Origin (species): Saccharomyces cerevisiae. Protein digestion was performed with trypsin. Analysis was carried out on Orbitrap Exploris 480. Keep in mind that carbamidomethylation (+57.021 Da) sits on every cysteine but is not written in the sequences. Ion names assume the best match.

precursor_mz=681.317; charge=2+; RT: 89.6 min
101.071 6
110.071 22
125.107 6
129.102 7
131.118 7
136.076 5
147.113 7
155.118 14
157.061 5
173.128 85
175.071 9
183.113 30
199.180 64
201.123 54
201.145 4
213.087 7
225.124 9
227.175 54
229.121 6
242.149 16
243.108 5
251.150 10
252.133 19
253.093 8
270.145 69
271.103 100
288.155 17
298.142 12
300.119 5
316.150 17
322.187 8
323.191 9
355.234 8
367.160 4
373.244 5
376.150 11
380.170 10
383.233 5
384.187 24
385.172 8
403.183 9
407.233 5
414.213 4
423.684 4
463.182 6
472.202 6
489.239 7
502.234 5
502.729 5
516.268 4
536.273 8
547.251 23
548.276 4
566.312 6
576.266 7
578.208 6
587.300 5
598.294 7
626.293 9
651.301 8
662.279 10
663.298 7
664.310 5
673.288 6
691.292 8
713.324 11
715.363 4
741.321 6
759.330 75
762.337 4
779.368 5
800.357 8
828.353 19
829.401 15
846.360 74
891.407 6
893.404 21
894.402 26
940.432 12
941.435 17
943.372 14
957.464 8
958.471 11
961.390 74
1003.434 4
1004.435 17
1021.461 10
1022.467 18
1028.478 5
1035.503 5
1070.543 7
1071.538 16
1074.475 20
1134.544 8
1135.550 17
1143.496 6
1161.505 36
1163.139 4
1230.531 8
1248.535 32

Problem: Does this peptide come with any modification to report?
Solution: None to report.

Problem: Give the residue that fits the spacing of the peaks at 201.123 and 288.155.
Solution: The distance between the peaks is 87.032, which fits the residue mass of serine (S), 87.032.

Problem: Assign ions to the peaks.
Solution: {"y2": 271.103, "y3": 384.187, "y4": 547.251, "y5": 662.279, "y6": 759.330, "y6^2": 380.170, "y7": 846.360, "y7^2": 423.684, "y8": 961.390, "y9": 1074.475, "y10": 1161.505, "y11": 1248.535, "b2": 201.123, "b3": 288.155, "b5": 516.268, "y2-H2O": 253.093, "y6-H2O": 741.321, "y7-H2O": 828.353, "y8-H2O": 943.372, "y10-H2O": 1143.496, "y11-H2O": 1230.531, "b2-H2O": 183.113, "b3-H2O": 270.145, "b4-H2O": 383.233, "a2": 173.128, "internal SS-H2O": 157.061, "internal SS": 175.071, "internal PD": 213.087, "internal LH": 251.150, "internal SLD-H2O": 298.142, "internal DSP": 300.119, "internal SLD": 316.150, "internal PDY": 376.150, "internal SSLD": 403.183, "internal YLH": 414.213, "internal SPDY": 463.182, "internal PDYLH": 626.293, "Imm-H": 110.071, "Imm-Y": 136.076}

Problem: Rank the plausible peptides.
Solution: LSSLDSPDYLHD
Certainty: very strong
Runners-up: none in contention

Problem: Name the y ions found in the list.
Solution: y2, y3, y4, y5, y6, y7, y8, y9, y10 and y11.

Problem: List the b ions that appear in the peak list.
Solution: b2, b3 and b5.

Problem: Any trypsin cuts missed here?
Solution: It has none.

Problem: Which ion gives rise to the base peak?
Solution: The signal at m/z 271.103 is annotated y2: the last 2 residues (HD), charge 1+.